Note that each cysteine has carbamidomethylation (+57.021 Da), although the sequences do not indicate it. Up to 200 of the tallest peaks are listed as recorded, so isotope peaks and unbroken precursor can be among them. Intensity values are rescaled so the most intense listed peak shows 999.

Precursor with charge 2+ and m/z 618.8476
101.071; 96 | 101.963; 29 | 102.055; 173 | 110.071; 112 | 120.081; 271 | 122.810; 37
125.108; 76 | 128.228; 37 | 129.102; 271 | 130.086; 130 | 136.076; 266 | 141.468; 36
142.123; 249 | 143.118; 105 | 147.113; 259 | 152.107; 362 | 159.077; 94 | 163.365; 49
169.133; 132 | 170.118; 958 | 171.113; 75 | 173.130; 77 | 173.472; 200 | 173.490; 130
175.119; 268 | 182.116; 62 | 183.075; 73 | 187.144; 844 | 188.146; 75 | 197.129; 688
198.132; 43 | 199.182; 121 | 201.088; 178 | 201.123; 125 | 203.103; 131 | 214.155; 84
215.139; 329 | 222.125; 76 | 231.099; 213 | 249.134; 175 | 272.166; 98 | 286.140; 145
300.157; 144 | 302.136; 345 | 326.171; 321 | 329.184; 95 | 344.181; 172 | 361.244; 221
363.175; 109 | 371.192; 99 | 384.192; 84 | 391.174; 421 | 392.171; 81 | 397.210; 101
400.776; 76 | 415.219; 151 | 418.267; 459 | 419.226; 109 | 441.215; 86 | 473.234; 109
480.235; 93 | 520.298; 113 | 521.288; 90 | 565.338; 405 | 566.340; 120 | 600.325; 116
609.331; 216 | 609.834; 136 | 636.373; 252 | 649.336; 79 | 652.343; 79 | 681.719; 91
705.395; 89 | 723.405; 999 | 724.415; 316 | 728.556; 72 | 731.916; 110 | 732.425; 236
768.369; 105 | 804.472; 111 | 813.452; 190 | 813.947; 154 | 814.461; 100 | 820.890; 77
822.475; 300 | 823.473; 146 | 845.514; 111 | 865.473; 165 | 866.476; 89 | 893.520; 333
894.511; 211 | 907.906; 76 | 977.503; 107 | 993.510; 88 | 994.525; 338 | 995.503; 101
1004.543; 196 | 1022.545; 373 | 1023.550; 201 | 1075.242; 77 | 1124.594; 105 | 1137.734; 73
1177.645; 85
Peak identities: y1 (147.113) | y2 (361.244) | y3 (418.267) | y4 (565.338) | y5 (636.373) | y6 (723.405) | y7 (822.475) | y9 (1022.545) | b2 (215.139) | b3 (344.181) | b4 (415.219) | y1-H2O (129.102) | y1-NH3 (130.086) | y6-H2O (705.395) | y9-H2O (1004.543) | b2-H2O (197.129) | b3-H2O (326.171) | b4-H2O (397.210) | a2 (187.144) | internal AV-CO (143.118) | internal SA (159.077) | internal AV (171.113) | internal EA-H2O (183.075) | internal EA (201.088) | internal TE-CO (203.103) | internal TE (231.099) | internal EAV (300.157) | internal TEA (302.136) | internal AVSA (329.184) | internal FGK[hydroxyisobutyryl] (419.226) | Imm-E (102.055) | Imm-F (120.081) | a2 M+1 (188.146) | b2-H2O M+1 (198.132) | y4 M+1 (566.340) | y7 M+1 (823.473) | y9 M+1 (1023.550)
Likeliest peptide: LTEAVSAFGK[hydroxyisobutyryl]K
Reliability: fairly high, 90%
Elemental formula: C56H93N13O18 | Calculated monoisotopic mass: 1235.6762 Da | Precursor mass error: +3.6 ppm | Bond coverage: 9 of 10 | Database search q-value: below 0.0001 | Taxon: Mus musculus | Precursor neutral mass: 1235.681 Da | Order not shown by the fragments: L1-T2

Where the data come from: The specimen is from Mus musculus. Proteolysis was carried out with trypsin. Acquisition: HCD on Q Exactive Plus.